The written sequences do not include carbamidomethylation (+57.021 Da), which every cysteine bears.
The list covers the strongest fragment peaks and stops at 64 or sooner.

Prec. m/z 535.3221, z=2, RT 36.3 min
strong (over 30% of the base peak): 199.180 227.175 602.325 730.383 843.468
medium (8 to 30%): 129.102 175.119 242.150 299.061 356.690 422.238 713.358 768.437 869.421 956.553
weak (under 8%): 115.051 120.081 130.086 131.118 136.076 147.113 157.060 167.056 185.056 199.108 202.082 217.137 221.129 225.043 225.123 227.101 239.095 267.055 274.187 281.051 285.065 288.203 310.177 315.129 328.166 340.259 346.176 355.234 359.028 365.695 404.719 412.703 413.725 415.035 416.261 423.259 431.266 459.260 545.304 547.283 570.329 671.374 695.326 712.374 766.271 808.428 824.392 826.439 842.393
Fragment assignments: 175.119 [y1 +R], 288.203 [y2 +L], 416.261 [y3 +Q], 545.304 [y4 +E], 602.325 [y5 +G], 730.383 [y6 +Q], 365.695 [y6²⁺], 843.468 [y7 +L], 422.238 [y7²⁺], 956.553 [y8 +L], 227.175 [b2 +LL], 340.259 [b3 +L], 712.374 [y6-H2O], 713.358 [y6-NH3], 356.690 [y6-H2O²⁺], 826.439 [y7-NH3], 413.725 [y7-NH3²⁺], 199.180 [a2], 242.150 [int. LQ], 315.129 [int. QGE], 355.234 [int. LLQ]
Sequence: LLLQGEQLR (secure, 99%)
Molecular formula: C47H84N14O14
Calculated monoisotopic mass: 1068.6291 Da
Source protein: Kallikrein-10 (KLK10, O43240)
Residues: 102-110
Species: Homo sapiens
Order not shown by the fragments: none

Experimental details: The sample originates from Homo sapiens. These are HCD spectra.